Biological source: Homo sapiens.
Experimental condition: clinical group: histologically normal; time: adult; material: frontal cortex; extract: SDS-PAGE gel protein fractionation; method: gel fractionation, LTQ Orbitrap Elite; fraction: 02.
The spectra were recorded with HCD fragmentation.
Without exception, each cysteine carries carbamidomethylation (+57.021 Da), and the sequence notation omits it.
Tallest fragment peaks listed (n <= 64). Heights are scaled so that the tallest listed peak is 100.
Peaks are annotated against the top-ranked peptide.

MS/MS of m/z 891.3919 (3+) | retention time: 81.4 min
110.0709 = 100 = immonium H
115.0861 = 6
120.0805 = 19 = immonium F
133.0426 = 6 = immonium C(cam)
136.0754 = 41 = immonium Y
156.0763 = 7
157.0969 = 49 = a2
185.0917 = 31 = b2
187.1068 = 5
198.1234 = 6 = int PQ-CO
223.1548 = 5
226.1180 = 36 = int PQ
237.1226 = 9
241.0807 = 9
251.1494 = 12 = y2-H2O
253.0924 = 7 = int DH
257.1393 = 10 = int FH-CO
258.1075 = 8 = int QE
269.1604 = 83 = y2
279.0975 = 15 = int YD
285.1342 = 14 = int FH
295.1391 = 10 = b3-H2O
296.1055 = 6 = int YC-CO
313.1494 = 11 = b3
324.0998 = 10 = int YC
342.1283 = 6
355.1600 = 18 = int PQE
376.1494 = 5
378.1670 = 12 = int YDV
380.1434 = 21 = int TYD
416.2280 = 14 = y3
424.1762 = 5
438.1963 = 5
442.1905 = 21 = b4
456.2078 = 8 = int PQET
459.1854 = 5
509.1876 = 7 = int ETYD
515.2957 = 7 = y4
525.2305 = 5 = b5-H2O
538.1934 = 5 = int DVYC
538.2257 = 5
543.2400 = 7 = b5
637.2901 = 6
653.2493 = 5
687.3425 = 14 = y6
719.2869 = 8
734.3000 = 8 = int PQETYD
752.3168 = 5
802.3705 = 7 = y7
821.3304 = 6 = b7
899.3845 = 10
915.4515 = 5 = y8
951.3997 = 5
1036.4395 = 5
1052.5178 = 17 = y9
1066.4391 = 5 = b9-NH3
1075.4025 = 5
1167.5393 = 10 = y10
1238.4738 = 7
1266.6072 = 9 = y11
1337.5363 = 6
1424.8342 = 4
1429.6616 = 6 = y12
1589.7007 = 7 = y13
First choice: SPQETYDVYCYVDHLDGDVFHL
Match confidence: 99%
Modifications: only the fixed ones
Chemical formula: C120H166N28O40S
Theoretical neutral mass: 2671.1537 Da
Bonds covered: 16 of 21
From protein: Versican core protein (VCAN, P13611)
Location: 234-255
Protein's organism: Homo sapiens
Measured neutral mass: 2671.154 Da